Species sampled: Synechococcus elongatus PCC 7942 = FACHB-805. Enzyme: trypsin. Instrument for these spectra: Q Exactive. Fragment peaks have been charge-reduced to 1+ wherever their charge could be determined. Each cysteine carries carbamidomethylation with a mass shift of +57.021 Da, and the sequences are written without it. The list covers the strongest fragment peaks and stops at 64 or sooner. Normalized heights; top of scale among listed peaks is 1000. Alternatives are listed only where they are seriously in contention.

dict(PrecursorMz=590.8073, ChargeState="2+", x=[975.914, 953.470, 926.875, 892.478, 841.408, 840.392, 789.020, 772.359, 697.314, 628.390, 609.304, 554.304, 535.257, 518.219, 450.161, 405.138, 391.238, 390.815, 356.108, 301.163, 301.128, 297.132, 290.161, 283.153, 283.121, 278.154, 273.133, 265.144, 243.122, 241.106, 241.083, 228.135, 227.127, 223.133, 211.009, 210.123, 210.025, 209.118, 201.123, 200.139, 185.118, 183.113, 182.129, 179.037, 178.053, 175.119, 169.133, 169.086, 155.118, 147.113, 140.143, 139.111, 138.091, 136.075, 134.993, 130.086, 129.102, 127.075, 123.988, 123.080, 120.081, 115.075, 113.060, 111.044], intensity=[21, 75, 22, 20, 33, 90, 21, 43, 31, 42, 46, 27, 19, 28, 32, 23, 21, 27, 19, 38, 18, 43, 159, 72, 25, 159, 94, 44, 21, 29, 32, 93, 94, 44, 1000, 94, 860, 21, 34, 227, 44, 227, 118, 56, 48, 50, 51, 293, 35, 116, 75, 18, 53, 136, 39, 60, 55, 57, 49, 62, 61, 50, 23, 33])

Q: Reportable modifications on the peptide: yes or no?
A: No reportable modification.

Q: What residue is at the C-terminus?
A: K (lysine).

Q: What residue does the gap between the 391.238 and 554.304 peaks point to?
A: With a residue mass of 163.063, tyrosine (Y) matches the gap of 163.066.

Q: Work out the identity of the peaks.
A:
a2	200.14
y2	278.15
Y immonium	136.08
y1	147.11
b2-H2O	210.12
b2	228.14
y7	840.39
y8	953.47
y1-NH3	130.09
y1-H2O	129.10
b6-H2O	609.30
b7-H2O	772.36
GNDY internal	450.16
y4	554.30
y3	391.24

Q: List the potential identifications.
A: QVLGNDYIMK
Est. probability: 99%

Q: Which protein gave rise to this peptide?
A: Phycobilisome rod linker polypeptide (Synpcc7942_1050, Q31PD9), residues 42 to 51 (other genes whose proteins hold it: 1).

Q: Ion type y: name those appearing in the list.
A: y1, y2, y3, y4, y7 and y8.

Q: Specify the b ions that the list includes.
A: b2.

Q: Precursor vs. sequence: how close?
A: Theoretical m/z 590.8052; mass error +3.6 ppm.